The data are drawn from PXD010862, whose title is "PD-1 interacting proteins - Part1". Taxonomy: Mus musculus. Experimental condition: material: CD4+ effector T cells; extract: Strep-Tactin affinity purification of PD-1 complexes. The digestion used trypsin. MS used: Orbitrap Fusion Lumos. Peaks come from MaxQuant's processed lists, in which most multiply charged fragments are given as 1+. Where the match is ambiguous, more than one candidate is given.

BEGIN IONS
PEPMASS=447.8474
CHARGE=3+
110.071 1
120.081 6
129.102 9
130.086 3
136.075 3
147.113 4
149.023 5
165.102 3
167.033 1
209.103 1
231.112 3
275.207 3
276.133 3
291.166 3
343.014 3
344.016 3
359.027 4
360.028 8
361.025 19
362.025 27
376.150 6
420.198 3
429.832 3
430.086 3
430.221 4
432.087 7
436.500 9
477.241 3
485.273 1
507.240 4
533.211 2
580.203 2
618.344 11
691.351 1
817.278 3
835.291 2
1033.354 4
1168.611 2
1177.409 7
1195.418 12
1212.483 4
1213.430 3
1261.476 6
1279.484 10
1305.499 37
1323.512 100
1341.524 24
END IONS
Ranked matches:
- EFNKYDTDGSK + a calcium ion in place of two protons (+37.947 Da) (site open)	uncertain
Marked peaks: immonium F 120.081 | y(1)-18 129.102 | y(1)-17 130.086 | immonium Y 136.075 | y(1) 147.113 | y(3) 291.166 | y(5) 507.240 | y(9)^2 533.211 | b(6)-18 817.278 | b(6) 835.291 | b(8)-18 1033.354 | b(10)-18 1177.409 | b(10) 1195.418 | y(10) 1212.483 | prec 1341.524